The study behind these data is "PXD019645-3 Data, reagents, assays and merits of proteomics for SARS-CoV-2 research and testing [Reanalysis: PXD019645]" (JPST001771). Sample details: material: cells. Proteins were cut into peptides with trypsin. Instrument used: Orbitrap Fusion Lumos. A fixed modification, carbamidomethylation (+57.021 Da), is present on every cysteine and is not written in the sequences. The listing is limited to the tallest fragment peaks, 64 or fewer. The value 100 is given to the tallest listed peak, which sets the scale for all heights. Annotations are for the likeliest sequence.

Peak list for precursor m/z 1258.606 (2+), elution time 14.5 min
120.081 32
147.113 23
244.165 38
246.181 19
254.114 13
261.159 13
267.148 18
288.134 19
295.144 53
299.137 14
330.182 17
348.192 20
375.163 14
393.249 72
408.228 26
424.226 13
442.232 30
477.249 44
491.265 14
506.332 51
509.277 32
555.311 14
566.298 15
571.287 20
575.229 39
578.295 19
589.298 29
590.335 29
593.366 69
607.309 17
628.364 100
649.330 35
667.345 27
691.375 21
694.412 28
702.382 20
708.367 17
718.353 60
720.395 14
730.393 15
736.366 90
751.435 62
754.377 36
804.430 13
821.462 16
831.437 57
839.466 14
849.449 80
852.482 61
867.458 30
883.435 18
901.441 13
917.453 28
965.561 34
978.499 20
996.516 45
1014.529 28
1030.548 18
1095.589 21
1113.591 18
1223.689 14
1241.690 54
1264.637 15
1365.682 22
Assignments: y6 at 628.364; y2 at 244.165; immonium F at 120.081; y9 at 917.453; y1 at 147.113; y13 at 1365.682; b3-H2O at 288.134; y10 at 1030.548; y12 at 1264.637; b4-H2O at 375.163
ID: FSASAPSSSTDITSFLSSDPSSLPK
Confidence in the match: 90%
Modified residues: none
Elemental formula: C109H170N26O42
Share of listed intensity explained: 16%
Measured neutral mass: 2515.197 Da